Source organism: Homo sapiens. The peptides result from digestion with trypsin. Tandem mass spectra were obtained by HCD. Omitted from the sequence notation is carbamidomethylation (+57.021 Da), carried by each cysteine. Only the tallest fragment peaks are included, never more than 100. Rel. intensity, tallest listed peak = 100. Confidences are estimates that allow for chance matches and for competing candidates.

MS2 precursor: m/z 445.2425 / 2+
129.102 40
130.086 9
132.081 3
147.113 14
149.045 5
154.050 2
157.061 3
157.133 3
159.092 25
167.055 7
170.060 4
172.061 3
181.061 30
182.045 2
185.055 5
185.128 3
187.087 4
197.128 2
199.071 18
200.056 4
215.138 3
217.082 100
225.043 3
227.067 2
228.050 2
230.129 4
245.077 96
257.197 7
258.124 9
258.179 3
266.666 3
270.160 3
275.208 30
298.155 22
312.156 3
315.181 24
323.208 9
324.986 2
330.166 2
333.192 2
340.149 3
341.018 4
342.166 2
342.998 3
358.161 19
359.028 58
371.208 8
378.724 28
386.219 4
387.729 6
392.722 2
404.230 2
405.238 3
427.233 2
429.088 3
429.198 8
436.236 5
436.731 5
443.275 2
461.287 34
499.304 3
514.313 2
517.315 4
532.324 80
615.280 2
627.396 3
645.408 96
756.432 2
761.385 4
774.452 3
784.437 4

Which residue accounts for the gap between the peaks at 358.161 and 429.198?
gap=71.037; residue=alanine (A); residue mass=71.037

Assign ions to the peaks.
[(217.082, "a2"), (645.408, "y5"), (245.077, "b2"), (532.324, "y4"), (129.102, "y1-H2O"), (461.287, "y3"), (275.208, "y2"), (378.724, "y6-H2O++"), (159.092, "Imm-W"), (315.181, "int. WK"), (358.161, "b3"), (147.113, "y1"), (258.124, "int. AW"), (323.208, "y5++"), (130.086, "y1-NH3"), (429.198, "b4"), (371.208, "int. LAW"), (257.197, "y2-H2O"), (387.729, "y6++"), (436.236, "precursor-H2O++"), (436.731, "precursor-NH3++"), (386.219, "int. AWK"), (230.129, "int. AW-CO"), (499.304, "int. LAWK"), (774.452, "y6"), (258.179, "y2-NH3"), (340.149, "b3-H2O"), (157.133, "int. LA-CO"), (185.128, "int. LA"), (266.666, "y4++"), (443.275, "y3-H2O"), (227.067, "b2-H2O"), (330.166, "a3"), (514.313, "y4-H2O"), (615.280, "b5")]

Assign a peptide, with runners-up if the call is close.
DELAWKK, 0.99

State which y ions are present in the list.
y1, y2, y3, y4, y5 and y6.